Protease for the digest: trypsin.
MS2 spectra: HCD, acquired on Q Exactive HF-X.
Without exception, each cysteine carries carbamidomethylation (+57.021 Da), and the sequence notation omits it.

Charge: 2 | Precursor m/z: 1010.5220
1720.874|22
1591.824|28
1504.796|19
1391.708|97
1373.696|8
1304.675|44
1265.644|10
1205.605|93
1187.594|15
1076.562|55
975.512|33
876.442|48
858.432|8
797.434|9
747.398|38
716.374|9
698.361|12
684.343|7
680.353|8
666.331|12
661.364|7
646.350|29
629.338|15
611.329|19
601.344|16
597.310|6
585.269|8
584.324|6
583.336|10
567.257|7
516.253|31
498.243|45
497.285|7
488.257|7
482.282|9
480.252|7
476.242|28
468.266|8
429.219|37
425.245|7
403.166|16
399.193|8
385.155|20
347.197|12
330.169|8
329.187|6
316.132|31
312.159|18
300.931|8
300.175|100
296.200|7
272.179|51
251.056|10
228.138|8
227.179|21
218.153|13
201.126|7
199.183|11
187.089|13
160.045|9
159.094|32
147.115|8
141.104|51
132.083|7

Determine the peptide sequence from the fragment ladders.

Precursor: m/z 1010.5220; charge: 2+; neutral mass: 2019.029 Da.

Reading from the C-terminal end, the y series starts at water plus a proton (19.018):
y1 147.115: +128.097 = K
y2 218.153: +71.038 = A
y3 347.197: +129.044 = E
y4 476.242: +129.045 = E
y6 646.350: +170.108 = tentatively A + V, or G + L/I, order unknown
y7 747.398: +101.048 = T
y8 876.442: +129.044 = E
y9 975.512: +99.070 = V
y10 1076.562: +101.050 = T
y11 1205.605: +129.043 = E
y12 1304.675: +99.070 = V
y13 1391.708: +87.033 = S
y14 1504.796: +113.088 = L/I
y15 1591.824: +87.028 = S
y16 1720.874: +129.050 = E
Mass difference, last y ion to MH+: 299.16 = tentatively L/I + W, order unknown

With a proton (1.007) as the starting point, the b ladder from the N-terminus reads:
b2 300.175: +299.168 = tentatively L/I + W, order unknown
b3 429.219: +129.044 = E
b4 516.253: +87.034 = S
b5 629.338: +113.085 = L/I
b6 716.374: +87.036 = S

Combined: <299.168>ESLSVETVET<170.108>EEAK. These steps give only the mass of each gap. Read L as L or I.

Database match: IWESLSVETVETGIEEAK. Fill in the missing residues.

IW weighs 299.163, for the gap of 299.168.
GI weighs 170.106, for the gap of 170.108.
The whole peptide comes to 2019.005 Da, against 2019.029 measured.

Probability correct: 99%
Fragment assignments: 300.175: b2; 1391.708: y13; 1205.605: y11; 1076.562: y10; 272.179: a2; 876.442: y8; 498.243: b4-H2O; 1304.675: y12; 747.398: y7; 429.219: b3; 975.512: y9; 159.094: imm(W); 316.132: internal WE; 516.253: b4; 646.350: y6; 476.242: y4; 1591.824: y15; 1720.874: y16; 385.155: internal WES-H2O; 611.329: b5-H2O; 1504.796: y14; 601.344: a5; 403.166: internal WES; 629.338: b5; 1187.594: y11-H2O; 218.153: y2; 698.361: b6-H2O; 347.197: y3; 716.374: b6; 797.434: b7-H2O; 147.115: y1; 330.169: y3-NH3; 858.432: y8-H2O; 1373.696: y13-H2O; 488.257: y9 2+; 201.126: y2-NH3; 329.187: y3-H2O